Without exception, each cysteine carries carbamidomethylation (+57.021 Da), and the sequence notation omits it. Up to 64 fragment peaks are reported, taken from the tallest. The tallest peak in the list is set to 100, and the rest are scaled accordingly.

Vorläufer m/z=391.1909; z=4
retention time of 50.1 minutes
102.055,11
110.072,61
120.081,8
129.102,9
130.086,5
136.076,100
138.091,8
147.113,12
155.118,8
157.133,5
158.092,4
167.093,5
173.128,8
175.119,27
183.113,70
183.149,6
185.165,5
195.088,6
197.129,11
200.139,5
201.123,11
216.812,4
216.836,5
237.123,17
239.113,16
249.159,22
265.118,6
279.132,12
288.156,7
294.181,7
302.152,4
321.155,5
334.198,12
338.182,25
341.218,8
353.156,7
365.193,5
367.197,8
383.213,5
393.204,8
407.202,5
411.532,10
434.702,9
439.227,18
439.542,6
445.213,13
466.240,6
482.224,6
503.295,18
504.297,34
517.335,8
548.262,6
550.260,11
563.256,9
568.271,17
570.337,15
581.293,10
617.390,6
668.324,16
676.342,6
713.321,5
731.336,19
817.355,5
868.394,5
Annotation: 175.119 is y1, 338.182 is y2, 439.227 is y3, 568.271 is y4, 731.336 is y5, 868.394 is y6, 434.702 is y6(2+), 548.262 is y8(2+), 411.532 is y9(3+), 445.213 is y10(3+), 158.092 is y1-NH3, 321.155 is y2-NH3, 550.260 is y4-H2O, 713.321 is y5-H2O, 563.256 is b5-H2O, 676.342 is b6-H2O, 407.202 is b7-H2O(2+), 102.055 is a1, 201.123 is a2, 237.123 is internal TY-CO, 239.113 is internal TH, 265.118 is internal TY, 353.156 is internal THN, 365.193 is internal HNI, 466.240 is internal THNI, 110.072 is immonium H, 136.076 is immonium Y
Rank 1: EVTHNIHYETYR (confidence 0.99)
Modifications: none
Mass error: +1.5 ppm
Backbone bonds with an ion: 9 of 11
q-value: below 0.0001
Source protein: Neuronal-specific septin-3 (SEPTIN3, Q9UH03)
Location: 314-325
Taxon: Homo sapiens
Order not shown by the fragments: E1-V2, N5-I6

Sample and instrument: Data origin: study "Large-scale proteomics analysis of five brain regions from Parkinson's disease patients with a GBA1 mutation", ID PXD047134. Taxonomy: Homo sapiens. The sample: material: brain tissue; clinical group: control. Protease used: trypsin. The peptide ions were fragmented by HCD; the mass spectrometer was Q Exactive HF.